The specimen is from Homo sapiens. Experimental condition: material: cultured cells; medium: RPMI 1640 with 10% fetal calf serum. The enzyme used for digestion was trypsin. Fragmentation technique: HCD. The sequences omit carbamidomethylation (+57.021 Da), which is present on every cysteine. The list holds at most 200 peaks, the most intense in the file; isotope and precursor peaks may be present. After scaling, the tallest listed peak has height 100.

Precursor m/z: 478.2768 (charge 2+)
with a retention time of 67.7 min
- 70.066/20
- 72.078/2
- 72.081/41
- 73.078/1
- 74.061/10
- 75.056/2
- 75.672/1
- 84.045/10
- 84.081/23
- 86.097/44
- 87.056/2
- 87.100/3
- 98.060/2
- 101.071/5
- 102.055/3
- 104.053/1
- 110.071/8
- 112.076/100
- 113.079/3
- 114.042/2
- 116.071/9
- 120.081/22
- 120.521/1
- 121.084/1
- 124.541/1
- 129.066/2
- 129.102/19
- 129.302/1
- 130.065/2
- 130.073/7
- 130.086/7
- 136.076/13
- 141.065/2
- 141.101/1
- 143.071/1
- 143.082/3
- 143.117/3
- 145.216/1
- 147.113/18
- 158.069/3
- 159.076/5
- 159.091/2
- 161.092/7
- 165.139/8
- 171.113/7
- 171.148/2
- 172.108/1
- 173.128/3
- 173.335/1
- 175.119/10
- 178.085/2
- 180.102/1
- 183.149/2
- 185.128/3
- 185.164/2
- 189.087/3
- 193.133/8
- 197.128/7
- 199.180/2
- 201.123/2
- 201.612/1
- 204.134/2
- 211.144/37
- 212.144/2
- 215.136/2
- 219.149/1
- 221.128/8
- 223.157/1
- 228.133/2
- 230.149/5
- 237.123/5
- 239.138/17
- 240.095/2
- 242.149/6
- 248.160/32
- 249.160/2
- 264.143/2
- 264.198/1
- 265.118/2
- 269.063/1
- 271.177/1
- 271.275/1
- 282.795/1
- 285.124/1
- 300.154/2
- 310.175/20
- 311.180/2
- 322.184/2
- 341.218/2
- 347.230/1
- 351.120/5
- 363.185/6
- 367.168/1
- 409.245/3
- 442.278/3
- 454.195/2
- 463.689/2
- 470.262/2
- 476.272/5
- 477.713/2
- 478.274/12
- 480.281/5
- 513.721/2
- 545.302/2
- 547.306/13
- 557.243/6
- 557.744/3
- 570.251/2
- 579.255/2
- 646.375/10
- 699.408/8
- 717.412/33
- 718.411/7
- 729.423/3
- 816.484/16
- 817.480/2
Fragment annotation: y1 +K = 147.113; y2 +T = 248.160; y3 +D = 363.185; y4 +L = 476.272; y5 +A = 547.306; y6 +V = 646.375; y7 +A = 717.412; y8 +V = 816.484; b2 +(ac)-PV = 239.138; b3 +A = 310.175; b4 +V = 409.245; b5 +A = 480.281; y1-H2O = 129.102; y1-NH3 = 130.086; y2-H2O = 230.149; y7-H2O = 699.408; b2-H2O = 221.128; a1 = 112.076; a2 = 211.144; precursor^2+ = 478.274; internal VA-CO = 143.117; internal VA = 171.113; internal AL = 185.128; internal AVA = 242.149; internal ALD = 300.154; internal VAVA = 341.218; immonium P = 70.066; immonium V = 72.081; immonium T = 74.061; immonium K-NH3 = 84.081; immonium L/I = 86.097; immonium L/I 13C = 87.100; a1 13C = 113.079; b3 13C = 311.180; y7 13C = 718.411; y8 13C = 817.480
Peptide: (ac)-PVAVALDTK
P(correct): 0.99
Calculated mass: 954.5386 Da; Precursor mass error: +0.5 ppm; Explained intensity: 69%; Cleavages seen: 8 of 8; Protein match: Pyruvate kinase PKM (PKM, P14618); Precursor neutral mass: 954.539 Da; Residues the ladder does not order: none